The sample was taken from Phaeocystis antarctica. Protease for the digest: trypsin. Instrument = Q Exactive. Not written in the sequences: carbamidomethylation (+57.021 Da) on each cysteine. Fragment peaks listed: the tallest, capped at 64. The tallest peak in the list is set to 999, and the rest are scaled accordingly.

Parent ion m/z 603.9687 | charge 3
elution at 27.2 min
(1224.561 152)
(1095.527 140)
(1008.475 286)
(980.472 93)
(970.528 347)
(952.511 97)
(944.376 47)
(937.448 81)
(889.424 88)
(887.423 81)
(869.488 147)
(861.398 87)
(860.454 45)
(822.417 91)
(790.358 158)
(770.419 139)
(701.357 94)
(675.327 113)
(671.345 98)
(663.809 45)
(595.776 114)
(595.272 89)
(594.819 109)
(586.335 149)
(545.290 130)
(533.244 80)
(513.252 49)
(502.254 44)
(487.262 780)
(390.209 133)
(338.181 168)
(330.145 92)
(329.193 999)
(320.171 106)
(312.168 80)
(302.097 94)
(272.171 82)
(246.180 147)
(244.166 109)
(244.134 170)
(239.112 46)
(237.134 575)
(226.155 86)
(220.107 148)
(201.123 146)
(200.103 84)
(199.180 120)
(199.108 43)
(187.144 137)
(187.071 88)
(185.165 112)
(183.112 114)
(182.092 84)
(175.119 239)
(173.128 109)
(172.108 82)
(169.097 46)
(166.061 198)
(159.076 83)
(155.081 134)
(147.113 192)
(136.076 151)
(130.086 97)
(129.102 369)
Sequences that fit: {"NQNRPLAEGEDVPGGTR": "99%"}
PTMs: none
Formula: C73H120N26O28
Calculated monoisotopic mass: 1808.8765 Da
Bonds covered: 7 of 16
Observed mass: 1808.884 Da
Order not shown by the fragments: N1-R4, P5-E8, G9-E10, G14-T16
Assignments: 487.26: y5, 175.12: y1, 244.13: y5++, 1224.56: b11, 586.34: y6, 390.21: y4, 302.10: internal-GED, 701.36: y7, 887.42: y9, 513.25: b4